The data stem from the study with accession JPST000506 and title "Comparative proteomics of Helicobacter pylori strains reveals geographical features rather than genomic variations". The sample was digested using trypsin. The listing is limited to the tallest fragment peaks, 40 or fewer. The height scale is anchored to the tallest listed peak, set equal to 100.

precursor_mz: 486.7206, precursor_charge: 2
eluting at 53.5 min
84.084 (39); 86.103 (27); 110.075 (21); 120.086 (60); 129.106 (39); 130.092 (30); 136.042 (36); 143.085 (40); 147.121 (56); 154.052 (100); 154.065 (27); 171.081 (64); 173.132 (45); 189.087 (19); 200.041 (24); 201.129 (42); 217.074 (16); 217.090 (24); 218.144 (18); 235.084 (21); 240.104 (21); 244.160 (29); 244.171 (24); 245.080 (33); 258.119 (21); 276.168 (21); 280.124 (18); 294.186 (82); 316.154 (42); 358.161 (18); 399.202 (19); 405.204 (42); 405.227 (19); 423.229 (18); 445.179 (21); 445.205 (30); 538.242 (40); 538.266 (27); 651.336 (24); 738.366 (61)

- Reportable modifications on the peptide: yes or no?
  Yes. To report: oxidation on M2.

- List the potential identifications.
  SM[Oxidation]SIDEFK - confident

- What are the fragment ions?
  294.186 y2, 423.229 y3, 538.242 y4, 651.336 y5, 738.366 y6

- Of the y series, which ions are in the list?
  y2, y3, y4, y5 and y6.

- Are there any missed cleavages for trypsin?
  No, none.